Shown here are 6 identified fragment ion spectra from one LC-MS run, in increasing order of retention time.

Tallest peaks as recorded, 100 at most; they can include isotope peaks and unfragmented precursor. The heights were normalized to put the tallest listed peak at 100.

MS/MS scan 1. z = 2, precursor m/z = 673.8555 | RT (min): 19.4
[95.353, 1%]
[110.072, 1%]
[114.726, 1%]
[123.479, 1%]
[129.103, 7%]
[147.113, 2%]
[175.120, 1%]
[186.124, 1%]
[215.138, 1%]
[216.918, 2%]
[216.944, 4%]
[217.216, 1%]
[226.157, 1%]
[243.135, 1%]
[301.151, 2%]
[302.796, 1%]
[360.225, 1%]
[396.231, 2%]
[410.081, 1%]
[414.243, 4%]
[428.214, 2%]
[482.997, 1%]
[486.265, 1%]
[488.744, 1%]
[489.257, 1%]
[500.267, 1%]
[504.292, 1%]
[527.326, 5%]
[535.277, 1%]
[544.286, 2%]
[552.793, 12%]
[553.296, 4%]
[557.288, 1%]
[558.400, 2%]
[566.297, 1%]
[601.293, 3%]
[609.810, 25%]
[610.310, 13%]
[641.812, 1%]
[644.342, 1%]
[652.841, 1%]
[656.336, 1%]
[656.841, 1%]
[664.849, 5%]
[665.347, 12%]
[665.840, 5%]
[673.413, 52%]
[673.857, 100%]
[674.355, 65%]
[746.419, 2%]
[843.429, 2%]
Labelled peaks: 147.113 y1+ +K | 504.292 y4+ +RNS | 746.419 y6+ +LE | 552.793 y9++ +SRD | 243.135 b2+ +LE | 486.265 b4+ +SR | 601.293 b5+ +D | 301.151 b5++ | 843.429 b7+ +LE | 500.267 b8++ +R | 557.288 b9++ +N | 129.103 y1-H2O+ | 544.286 y9-NH3++ | 215.138 a2+ | 664.849 precursor-H2O++ | 665.347 precursor-NH3++ | 673.857 precursor++ | 553.296 y9++ isotope | 674.355 precursor++ isotope
Sequence: LESRDLERNSK
Confidence in the match: 99%
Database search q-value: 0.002; From protein: Ubinuclein-1 (Ubn1, Q4G0F8); Observed mass: 1345.696 Da

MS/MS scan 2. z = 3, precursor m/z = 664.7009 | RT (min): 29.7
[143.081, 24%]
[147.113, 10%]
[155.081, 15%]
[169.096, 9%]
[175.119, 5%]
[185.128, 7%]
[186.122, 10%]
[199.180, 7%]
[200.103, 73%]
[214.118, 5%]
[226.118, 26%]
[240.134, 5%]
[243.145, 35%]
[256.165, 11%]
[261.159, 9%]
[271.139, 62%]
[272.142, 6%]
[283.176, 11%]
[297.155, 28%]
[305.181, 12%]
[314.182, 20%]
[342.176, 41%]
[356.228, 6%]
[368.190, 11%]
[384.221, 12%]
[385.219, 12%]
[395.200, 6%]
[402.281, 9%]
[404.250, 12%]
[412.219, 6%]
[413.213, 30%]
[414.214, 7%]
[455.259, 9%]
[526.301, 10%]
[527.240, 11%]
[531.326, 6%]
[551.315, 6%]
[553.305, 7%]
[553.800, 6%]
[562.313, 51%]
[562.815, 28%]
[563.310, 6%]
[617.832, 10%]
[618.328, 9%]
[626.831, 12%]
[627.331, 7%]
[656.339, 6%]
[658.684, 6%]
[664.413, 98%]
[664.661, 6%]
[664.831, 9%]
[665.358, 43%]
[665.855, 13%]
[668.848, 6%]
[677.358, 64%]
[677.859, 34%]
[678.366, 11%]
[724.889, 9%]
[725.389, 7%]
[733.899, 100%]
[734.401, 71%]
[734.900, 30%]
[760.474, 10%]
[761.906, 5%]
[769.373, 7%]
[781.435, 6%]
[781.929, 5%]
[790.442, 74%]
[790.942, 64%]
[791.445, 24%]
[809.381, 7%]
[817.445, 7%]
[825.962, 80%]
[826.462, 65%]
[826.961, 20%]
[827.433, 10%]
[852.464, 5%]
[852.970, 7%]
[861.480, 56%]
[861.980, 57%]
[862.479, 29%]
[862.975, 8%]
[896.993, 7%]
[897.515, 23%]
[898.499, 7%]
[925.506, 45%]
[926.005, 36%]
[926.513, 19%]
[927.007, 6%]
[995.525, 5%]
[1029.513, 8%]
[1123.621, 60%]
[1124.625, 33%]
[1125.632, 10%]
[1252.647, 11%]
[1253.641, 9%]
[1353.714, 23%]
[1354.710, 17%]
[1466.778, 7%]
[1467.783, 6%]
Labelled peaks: 147.113 y1+ +K | 402.281 y3+ +RV | 531.326 y4+ +E | 760.474 y6+ +TK | 1123.621 y9+ +PEH | 562.313 y9++ | 626.831 y10++ +E | 1353.714 y11+ +T | 677.358 y11++ | 733.899 y12++ +I | 790.442 y13++ +I | 825.962 y14++ +A | 861.480 y15++ +A | 896.993 y16++ +A | 925.506 y17++ +G | 143.081 b2+ +AA | 200.103 b3+ +G | 271.139 b4+ +A | 342.176 b5+ +A | 413.213 b6+ +A | 526.301 b7+ +I | 553.305 y9-H2O++ | 553.800 y9-NH3++ | 617.832 y10-H2O++ | 668.848 y11-NH3++ | 724.889 y12-H2O++ | 781.435 y13-H2O++ | 817.445 y14-NH3++ | 852.970 y15-NH3++ | 395.200 b6-H2O+ | 243.145 a4+ | 314.182 a5+ | 385.219 a6+ | 185.128 internal AI | 214.118 internal AAA | 256.165 internal AAI | 272.142 b4+ isotope | 414.214 b6+ isotope | 562.815 y9++ isotope | 627.331 y10++ isotope | 677.859 y11++ isotope | 678.366 y11++ 2nd isotope | 725.389 y12-H2O++ isotope | 734.401 y12++ isotope | 734.900 y12++ 2nd isotope | 790.942 y13++ isotope | 791.445 y13++ 2nd isotope | 826.462 y14++ isotope | 826.961 y14++ 2nd isotope | 861.980 y15++ isotope | 862.479 y15++ 2nd isotope | 862.975 y15++ 3rd isotope | 926.005 y17++ isotope | 926.513 y17++ 2nd isotope | 927.007 y17++ 3rd isotope | 1124.625 y9+ isotope | 1125.632 y9+ 2nd isotope | 1354.710 y11+ isotope
Sequence: AAGAAAIITEPEHTKERVK
Confidence in the match: 99%
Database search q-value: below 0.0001; From protein: Protein RCC2 (Rcc2, Q8BK67); Observed mass: 1991.081 Da

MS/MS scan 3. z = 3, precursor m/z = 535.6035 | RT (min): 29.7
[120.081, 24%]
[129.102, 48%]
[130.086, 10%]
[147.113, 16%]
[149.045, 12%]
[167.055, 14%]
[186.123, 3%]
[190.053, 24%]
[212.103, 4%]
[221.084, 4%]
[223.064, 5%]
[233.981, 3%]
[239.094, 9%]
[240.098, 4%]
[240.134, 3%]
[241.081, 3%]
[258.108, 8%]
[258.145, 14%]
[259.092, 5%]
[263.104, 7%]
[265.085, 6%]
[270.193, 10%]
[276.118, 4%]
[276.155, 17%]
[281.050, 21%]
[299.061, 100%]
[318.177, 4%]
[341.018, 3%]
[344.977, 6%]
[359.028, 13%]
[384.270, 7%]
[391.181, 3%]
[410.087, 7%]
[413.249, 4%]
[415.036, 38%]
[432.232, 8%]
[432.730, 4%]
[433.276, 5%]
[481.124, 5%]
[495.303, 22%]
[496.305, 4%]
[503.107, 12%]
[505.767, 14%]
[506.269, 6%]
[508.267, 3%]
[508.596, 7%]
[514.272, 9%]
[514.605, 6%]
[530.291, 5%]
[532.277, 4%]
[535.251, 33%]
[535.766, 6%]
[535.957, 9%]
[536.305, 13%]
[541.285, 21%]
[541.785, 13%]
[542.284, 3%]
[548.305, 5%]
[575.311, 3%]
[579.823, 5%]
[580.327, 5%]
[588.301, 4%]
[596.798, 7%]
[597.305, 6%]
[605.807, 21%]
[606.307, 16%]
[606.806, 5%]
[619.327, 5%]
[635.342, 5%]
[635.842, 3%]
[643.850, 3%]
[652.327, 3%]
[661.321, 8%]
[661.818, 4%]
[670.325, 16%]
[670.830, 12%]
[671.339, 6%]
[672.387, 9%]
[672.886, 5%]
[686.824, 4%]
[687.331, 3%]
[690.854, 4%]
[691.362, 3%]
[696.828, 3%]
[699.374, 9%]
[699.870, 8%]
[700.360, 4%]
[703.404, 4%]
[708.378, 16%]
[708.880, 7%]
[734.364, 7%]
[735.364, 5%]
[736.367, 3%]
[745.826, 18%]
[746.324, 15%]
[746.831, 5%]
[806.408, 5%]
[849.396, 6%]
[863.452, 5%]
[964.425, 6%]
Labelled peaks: 147.113 y1+ +K | 318.177 y3+ +GN | 575.311 y5+ +EK | 703.404 y6+ +K | 530.291 y9++ +NEL | 579.823 y10++ +V | 643.850 y11++ +Q | 708.378 y12++ +E | 190.053 b1+ +[+42.0106]-M[+15.9949] | 129.102 y1-H2O+ | 130.086 y1-NH3+ | 635.342 y11-NH3++ | 699.374 y12-H2O++ | 580.327 y10++ isotope | 635.842 y11-NH3++ isotope | 699.870 y12-H2O++ isotope | 708.880 y12++ isotope
Sequence: [+42.0106]-M[+15.9949]EQVNELKEKGNK
Confidence in the match: 90%
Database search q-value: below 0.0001; From protein: Stress-induced-phosphoprotein 1 (Stip1, Q60864); Observed mass: 1603.789 Da

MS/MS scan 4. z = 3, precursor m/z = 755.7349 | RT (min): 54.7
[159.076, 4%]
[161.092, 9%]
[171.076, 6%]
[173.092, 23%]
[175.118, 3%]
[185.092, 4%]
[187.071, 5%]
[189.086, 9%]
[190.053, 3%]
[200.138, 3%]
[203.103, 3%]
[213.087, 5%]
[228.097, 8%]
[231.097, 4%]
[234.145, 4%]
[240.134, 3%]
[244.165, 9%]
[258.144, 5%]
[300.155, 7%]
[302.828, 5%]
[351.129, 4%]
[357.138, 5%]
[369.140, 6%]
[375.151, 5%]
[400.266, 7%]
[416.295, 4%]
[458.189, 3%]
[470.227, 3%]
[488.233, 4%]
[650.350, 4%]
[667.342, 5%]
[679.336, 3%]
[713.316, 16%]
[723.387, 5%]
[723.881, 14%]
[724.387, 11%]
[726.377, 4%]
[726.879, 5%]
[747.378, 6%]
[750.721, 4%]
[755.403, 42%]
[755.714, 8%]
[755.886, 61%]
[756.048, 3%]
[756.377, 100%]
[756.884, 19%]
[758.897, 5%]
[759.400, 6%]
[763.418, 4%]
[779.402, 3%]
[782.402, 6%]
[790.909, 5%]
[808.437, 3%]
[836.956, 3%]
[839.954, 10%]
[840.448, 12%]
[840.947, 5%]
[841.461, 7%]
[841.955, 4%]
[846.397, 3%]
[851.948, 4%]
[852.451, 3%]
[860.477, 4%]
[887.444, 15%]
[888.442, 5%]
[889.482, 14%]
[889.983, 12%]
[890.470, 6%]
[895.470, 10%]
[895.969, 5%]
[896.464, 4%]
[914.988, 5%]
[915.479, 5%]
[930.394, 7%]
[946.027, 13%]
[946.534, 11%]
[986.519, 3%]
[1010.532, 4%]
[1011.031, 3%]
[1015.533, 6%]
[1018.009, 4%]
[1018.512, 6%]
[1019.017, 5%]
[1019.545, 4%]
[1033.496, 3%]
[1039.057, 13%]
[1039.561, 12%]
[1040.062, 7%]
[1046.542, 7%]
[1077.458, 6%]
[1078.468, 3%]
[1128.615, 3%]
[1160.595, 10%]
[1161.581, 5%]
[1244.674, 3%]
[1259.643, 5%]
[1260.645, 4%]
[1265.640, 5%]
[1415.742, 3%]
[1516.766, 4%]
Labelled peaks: 234.145 y2+ +KS | 887.444 y8+ | 1015.533 y9+ +K | 1128.615 y10+ +L | 726.377 y12++ +WH | 839.954 y14++ +VQ | 889.482 y15++ +V | 946.027 y16++ +L | 1010.532 y17++ +E | 1039.057 y18++ +G | 189.086 b2+ +ST | 375.151 b4+ +GE | 488.233 b5+ +L | 171.076 b2-H2O+ | 228.097 b3-H2O+ | 357.138 b4-H2O+ | 470.227 b5-H2O+ | 161.092 a2+ | 300.155 internal GEL | 458.189 internal EQEA | 726.879 y12++ isotope | 888.442 y8+ isotope | 889.983 y15++ isotope | 946.534 y16++ isotope | 1011.031 y17++ isotope | 1039.561 y18++ isotope | 1040.062 y18++ 2nd isotope
Sequence: STGELVVQWHLKPVEQEAKS
Confidence in the match: 99%
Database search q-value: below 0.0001; From protein: Large ribosomal subunit protein uL30m (Mrpl30, Q9D7N6); Observed mass: 2264.183 Da
Probably co-isolated: ETSSASSVTGVVNGESLEDIRK, charge 3, m/z 755.71; its peaks: 231.097 b2+ | 416.295 y3+ | 860.477 y7+ | 1046.542 y9+ | 1160.595 y10+ | 1415.742 y13+

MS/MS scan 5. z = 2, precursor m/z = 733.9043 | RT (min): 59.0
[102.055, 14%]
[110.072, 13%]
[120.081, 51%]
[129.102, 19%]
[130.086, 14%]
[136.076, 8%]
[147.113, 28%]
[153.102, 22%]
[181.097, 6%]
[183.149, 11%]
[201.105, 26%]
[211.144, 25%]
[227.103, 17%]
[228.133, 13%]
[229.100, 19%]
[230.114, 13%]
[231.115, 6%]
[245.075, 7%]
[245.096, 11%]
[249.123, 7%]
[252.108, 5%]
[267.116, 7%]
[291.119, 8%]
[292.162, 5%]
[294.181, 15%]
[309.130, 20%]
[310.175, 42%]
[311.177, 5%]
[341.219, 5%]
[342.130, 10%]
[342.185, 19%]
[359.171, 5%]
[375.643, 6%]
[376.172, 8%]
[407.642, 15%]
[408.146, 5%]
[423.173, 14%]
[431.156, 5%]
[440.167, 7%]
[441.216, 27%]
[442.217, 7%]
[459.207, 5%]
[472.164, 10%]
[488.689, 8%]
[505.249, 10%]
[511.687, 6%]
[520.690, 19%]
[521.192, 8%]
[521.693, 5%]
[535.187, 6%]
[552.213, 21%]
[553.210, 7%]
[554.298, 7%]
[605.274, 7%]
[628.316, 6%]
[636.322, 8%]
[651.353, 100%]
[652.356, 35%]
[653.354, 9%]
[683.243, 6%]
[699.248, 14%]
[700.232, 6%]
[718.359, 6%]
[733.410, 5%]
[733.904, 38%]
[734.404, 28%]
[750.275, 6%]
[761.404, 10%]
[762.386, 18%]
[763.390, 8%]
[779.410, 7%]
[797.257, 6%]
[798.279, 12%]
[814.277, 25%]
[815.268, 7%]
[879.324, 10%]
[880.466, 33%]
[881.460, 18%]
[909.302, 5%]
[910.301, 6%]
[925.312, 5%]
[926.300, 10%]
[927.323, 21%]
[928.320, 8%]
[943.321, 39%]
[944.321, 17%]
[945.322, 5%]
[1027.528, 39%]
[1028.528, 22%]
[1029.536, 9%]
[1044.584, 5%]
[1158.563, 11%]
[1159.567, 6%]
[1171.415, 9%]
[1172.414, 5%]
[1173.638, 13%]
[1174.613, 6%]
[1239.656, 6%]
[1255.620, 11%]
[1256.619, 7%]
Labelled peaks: 147.113 y1+ +K | 294.181 y2+ +F | 1239.656 y10+ | 228.133 b2+ +VQ | 341.219 b3+ +L | 1044.584 b9+ | 1173.638 b10+ +E | 129.102 y1-H2O+ | 130.086 y1-NH3+ | 733.904 precursor++ | 102.055 immonium E | 120.081 immonium F | 734.404 precursor++ isotope
Sequence: VQLLTRGFEEFK
Confidence in the match: 90%
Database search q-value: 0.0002; From protein: Protein PML (Pml, Q60953); Observed mass: 1465.794 Da

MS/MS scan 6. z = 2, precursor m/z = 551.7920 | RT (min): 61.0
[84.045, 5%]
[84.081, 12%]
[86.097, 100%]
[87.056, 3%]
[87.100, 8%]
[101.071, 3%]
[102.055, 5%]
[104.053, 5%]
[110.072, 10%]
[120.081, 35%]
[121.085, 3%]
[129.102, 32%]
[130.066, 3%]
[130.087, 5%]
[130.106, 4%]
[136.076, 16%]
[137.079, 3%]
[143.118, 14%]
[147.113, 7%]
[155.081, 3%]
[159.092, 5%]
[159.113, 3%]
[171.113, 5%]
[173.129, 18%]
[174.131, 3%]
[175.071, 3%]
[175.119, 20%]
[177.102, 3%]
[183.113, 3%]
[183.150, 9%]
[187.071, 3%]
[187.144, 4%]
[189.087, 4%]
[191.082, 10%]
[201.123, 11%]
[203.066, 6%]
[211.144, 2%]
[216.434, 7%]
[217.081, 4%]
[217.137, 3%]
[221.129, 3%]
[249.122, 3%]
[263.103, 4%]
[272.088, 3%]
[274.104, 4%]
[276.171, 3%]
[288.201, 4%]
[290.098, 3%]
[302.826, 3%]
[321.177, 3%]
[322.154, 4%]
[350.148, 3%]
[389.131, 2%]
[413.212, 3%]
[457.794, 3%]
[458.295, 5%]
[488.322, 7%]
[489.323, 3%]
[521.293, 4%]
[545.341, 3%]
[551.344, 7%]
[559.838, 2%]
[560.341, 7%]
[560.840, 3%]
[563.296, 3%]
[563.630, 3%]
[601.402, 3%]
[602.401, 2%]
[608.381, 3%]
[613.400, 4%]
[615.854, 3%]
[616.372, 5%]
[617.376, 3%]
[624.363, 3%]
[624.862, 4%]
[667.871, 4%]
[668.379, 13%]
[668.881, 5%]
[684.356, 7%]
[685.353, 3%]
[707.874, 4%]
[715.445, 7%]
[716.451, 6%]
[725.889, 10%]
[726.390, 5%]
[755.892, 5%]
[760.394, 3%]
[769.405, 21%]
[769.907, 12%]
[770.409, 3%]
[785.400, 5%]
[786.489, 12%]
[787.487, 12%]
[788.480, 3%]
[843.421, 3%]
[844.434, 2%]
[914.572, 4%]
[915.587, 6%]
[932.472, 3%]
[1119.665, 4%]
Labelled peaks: 147.113 y1+ +K | 321.177 y3+ +SS | 521.293 y5+ +SL | 684.356 y6+ +Y | 785.400 y7+ +T | 932.472 y8+ +F | 171.113 b2+ +GL | 129.102 y1-H2O+ | 130.087 y1-NH3+ | 143.118 a2+ | 84.081 immonium K-NH3 | 86.097 immonium L/I | 120.081 immonium F | 136.076 immonium Y | 87.100 immonium L/I isotope | 121.085 immonium F isotope | 130.106 y1-H2O+ isotope | 137.079 immonium Y isotope
Sequence: GLFTYSLSSK
Confidence in the match: 99%
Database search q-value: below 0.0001; From protein: Fizzy-related protein homolog (Fzr1, Q9R1K5); Observed mass: 1101.569 Da
Probably co-isolated: ISDSEGFKANLSLLR, charge 3, m/z 550.63; its peaks: 175.119 y1+ | 201.123 b2+ | 288.201 y2+ | 488.322 y4+ | 601.402 y5+ | 715.445 y6+ | 914.572 y8+

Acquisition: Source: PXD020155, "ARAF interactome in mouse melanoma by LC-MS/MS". Sampled organism(s): Mus musculus. The sample: strain: NRAS-mutated mouse melanoma cells; material: cultured melanoma cells; medium: HAM F-12 with 10% fetal bovine serum; extract: anti-ARAF immunoprecipitation, on-bead tryptic digest. The proteins were cleaved with trypsin. Spectra from Q Exactive HF-X, fragmentation method HCD.